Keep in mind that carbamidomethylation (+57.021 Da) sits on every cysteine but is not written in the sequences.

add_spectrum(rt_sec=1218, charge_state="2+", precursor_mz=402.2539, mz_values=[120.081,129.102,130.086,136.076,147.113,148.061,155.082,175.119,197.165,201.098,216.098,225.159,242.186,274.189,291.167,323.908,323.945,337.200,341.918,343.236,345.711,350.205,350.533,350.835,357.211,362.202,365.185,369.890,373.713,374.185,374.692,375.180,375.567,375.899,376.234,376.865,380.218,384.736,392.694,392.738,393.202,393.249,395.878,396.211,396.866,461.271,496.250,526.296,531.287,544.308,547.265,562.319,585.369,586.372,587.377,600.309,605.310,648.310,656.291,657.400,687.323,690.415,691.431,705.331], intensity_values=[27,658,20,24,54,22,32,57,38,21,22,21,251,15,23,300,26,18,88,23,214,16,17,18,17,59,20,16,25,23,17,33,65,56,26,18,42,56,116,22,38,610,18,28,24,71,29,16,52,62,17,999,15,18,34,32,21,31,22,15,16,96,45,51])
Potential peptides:
  LKTVAGSK: 0.99
Modified residues: none; Formula: C35H66N10O11; Intensity explained: 64%; Cleavages seen: 6 of 7; Observed mass: 802.493 Da; Residues whose order the peaks leave open: G6-S7
Peak assignments: 147.113: y1 | 291.167: y3 | 362.202: y4 | 461.271: y5 | 562.319: y6 | 690.415: y7 | 345.711: y7^2+ | 242.186: b2 | 343.236: b3 | 129.102: y1-18 | 130.086: y1-17 | 544.308: y6-18 | 337.200: y7-17^2+ | 225.159: b2-17 | 393.249: parent-18^2+ | 216.098: int. AGS

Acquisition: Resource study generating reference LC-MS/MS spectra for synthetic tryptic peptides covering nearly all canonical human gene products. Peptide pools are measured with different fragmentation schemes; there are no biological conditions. Recorded for this sample: run type: standard. The method of fragmentation was HCD. Sample: chemically synthesised peptides.